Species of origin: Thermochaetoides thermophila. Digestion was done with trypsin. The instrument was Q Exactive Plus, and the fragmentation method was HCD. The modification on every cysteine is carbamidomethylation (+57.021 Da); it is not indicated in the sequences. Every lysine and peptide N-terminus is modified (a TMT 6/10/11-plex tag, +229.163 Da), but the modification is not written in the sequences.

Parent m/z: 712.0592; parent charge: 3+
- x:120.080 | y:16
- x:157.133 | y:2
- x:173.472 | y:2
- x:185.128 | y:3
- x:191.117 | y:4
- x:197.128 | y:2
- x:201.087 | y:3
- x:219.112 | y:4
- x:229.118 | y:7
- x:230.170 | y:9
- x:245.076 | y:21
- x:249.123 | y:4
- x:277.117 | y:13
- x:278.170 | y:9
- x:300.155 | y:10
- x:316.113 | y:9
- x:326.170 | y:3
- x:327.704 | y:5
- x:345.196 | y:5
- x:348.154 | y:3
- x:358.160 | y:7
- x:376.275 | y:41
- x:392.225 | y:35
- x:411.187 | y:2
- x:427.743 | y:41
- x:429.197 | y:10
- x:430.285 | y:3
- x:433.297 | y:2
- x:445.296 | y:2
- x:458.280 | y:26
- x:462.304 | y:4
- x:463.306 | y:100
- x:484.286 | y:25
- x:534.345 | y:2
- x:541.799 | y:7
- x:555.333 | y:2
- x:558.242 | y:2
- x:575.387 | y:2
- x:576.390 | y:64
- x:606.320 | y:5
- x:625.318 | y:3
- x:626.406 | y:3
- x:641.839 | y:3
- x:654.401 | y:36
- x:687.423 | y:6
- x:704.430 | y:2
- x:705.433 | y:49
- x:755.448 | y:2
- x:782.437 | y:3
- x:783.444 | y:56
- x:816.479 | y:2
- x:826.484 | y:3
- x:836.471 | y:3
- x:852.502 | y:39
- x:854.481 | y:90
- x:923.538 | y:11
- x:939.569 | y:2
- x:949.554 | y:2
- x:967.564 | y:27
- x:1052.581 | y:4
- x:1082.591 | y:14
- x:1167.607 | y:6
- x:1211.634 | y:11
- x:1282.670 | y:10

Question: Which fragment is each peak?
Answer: y2 = 463.31 | b6 = 854.48 | y3 = 576.39 | b5 = 783.44 | y4 = 705.43 | y1 = 376.28 | y5 = 852.50 | b4 = 654.40 | b7 = 967.56 | b2 = 458.28 | int(DE) = 245.08 | Imm-F = 120.08 | b8 = 1082.59 | int(FE) = 277.12 | y6 = 923.54 | b9 = 1211.63 | b10 = 1282.67 | int(VEA) = 300.16 | int(EAID) = 429.20 | cleaved tag = 230.17 | int(DEA) = 316.11 | int(IDE) = 358.16 | int(VE) = 229.12 | y8 = 1167.61 | y4-H2O = 687.42 | b1 = 345.20 | int(FE-CO) = 249.12 | int(AF-CO) = 191.12 | int(AF) = 219.11 | y7 = 1052.58 | int(EA) = 201.09 | int(PVEAID) = 625.32 | a4 = 626.41 | int(EAF) = 348.15 | a2 = 430.29 | b6-H2O = 836.47 | int(AI) = 185.13 | int(PVE) = 326.17 | a6 = 826.48 | a5 = 755.45 | int(AI-CO) = 157.13 | b3 = 555.33 | b7-H2O = 949.55 | a7 = 939.57 | y2-H2O = 445.30 | int(PV) = 197.13

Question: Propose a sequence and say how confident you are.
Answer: DIPVEAIDEAFEISK (prob. 0.99)

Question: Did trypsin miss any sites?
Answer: None were missed.

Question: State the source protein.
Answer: Fe2OG dioxygenase domain-containing protein (CTHT_0064990, G0SG45, Chaetomium thermophilum), residues 43 to 57.

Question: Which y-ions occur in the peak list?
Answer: y1, y2, y3, y4, y5, y6, y7 and y8.